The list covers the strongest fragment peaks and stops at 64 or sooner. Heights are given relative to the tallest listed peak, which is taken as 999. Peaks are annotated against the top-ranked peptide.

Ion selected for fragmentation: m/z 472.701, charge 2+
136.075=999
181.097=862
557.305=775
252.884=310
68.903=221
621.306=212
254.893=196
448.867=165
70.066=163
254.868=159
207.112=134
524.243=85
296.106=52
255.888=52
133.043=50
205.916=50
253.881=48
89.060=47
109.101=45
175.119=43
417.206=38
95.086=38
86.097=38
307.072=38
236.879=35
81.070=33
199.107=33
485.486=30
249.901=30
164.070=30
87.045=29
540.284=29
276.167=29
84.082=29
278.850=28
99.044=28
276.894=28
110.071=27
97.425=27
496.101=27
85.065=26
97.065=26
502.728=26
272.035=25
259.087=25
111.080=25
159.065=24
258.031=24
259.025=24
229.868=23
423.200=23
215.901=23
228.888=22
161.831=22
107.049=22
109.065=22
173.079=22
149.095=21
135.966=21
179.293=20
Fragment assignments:
- 175.119: y1 +R
- 276.167: y2 +T
- 423.200: y3 +M(ox)
- 524.243: y4 +T
- 621.306: y5 +P
- 557.305: y5-CH4SO
- 296.106: a2
- 70.066: immonium P
- 133.043: immonium C(cam)
- 136.075: immonium Y
Match: YC(cam)PTM(ox)TR
Certainty: 80%
Other possibilities: none
Neutral mass: 943.387 Da

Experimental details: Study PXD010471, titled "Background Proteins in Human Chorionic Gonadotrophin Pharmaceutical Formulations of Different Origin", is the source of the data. Sample species: Homo sapiens. Proteolysis was carried out with trypsin. Acquisition details: instrument Q Exactive, fragmentation HCD.